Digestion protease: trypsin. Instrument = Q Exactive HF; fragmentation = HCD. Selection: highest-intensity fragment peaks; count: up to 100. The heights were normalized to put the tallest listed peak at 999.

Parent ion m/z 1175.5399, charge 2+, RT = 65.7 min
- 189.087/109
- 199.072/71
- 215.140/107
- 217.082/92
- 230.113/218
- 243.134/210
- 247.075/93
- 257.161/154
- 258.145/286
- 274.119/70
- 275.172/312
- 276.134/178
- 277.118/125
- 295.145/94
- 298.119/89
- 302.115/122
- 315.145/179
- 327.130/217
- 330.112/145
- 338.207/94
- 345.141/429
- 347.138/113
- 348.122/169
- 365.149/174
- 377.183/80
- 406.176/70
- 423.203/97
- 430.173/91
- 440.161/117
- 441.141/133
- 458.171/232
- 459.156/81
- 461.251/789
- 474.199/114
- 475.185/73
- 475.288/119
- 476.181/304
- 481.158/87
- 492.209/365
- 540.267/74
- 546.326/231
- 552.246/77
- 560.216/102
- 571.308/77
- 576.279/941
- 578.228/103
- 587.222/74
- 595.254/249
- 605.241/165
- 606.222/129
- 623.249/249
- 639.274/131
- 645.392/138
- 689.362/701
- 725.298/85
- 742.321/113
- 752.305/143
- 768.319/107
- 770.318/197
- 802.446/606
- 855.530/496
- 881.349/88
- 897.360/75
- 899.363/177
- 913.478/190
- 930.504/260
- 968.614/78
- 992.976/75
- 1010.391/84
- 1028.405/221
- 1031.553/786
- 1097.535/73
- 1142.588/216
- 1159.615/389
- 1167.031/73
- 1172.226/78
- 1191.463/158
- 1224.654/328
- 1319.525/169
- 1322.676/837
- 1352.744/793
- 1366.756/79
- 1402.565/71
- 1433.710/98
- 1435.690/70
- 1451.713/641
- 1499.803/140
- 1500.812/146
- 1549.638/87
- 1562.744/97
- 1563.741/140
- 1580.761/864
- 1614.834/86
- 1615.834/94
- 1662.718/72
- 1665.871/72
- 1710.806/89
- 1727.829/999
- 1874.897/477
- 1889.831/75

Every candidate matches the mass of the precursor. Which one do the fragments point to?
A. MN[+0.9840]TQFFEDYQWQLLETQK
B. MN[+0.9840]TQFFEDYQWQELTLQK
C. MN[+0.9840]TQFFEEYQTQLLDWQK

Option C: MN[+0.9840]TQFFEEYQTQLLDWQK. b and y ions matched: 11 for A, 11 for B and 23 for C.

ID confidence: 98%
Peak identities: 189.087: internal N[+0.9840]T-CO, 199.072: internal N[+0.9840]T-H2O, 217.082: internal N[+0.9840]T, 230.113: internal TQ, 247.075: b2, 257.161: y2-H2O, 258.145: y2-NH3, 274.119: internal DW-CO, 275.172: y2, 276.134: internal QF, 277.118: internal FE, 295.145: internal FF, 302.115: internal DW, 315.145: internal WQ, 327.130: internal N[+0.9840]TQ-H2O, 330.112: b3-H2O, 345.141: internal N[+0.9840]TQ, 348.122: b3, 377.183: internal TQF, 423.203: internal QFF, 430.173: internal DWQ, 458.171: b4-H2O, 459.156: b4-NH3, 461.251: y3, 476.181: b4, 492.209: internal N[+0.9840]TQF, 552.246: internal QFFE, 571.308: y9-H2O 2+, 576.279: y4, 595.254: a5, 605.241: b5-H2O, 606.222: b5-NH3, 623.249: b5, 689.362: y5, 742.321: a6, 752.305: b6-H2O, 770.318: b6, 802.446: y6, 881.349: b7-H2O, 899.363: b7, 913.478: y7-NH3, 930.504: y7, 992.976: y15-H2O 2+, 1010.391: b8-H2O, 1028.405: b8, 1031.553: y8, 1142.588: y9-NH3, 1159.615: y9, 1167.031: precursor-NH3 2+, 1191.463: b9, 1319.525: b10, 1322.676: y10, 1402.565: b11-H2O, 1433.710: y11-H2O, 1451.713: y11, 1562.744: y12-H2O, 1563.741: y12-NH3, 1580.761: y12, 1710.806: y13-NH3, 1727.829: y13, 1874.897: y14, 1889.831: b15